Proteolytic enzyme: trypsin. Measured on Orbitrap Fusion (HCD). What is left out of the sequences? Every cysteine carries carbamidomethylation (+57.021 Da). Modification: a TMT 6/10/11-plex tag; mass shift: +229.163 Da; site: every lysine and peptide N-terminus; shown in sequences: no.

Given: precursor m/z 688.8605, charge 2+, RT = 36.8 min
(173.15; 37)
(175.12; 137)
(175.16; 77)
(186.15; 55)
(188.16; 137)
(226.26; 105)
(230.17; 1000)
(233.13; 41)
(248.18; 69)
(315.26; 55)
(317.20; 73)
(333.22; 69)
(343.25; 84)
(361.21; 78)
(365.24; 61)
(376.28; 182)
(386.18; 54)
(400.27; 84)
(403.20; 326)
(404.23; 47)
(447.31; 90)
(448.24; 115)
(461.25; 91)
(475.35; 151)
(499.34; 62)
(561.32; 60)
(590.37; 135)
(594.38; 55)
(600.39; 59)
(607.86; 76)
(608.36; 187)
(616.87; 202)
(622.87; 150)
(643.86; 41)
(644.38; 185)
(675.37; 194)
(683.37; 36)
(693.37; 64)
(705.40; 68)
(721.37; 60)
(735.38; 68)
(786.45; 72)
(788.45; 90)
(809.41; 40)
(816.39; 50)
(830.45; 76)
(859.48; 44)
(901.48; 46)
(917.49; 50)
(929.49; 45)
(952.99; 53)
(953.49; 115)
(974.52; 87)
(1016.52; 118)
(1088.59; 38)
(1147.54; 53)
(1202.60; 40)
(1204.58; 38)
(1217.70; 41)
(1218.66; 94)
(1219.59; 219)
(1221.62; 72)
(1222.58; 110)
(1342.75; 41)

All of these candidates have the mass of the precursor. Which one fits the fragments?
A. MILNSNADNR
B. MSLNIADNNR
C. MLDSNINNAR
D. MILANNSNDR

(B)

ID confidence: very strong
Peak assignments: [(175.12, "y1+"), (230.17, "whole tag"), (333.22, "a1+"), (361.21, "b1+"), (386.18, "y3-NH3+"), (403.20, "y3+"), (448.24, "b2+"), (561.32, "b3+"), (675.37, "b4+"), (788.45, "b5+"), (816.39, "y7+"), (859.48, "b6+"), (929.49, "y8+"), (974.52, "b7+"), (1016.52, "y9+"), (1202.60, "b9+")]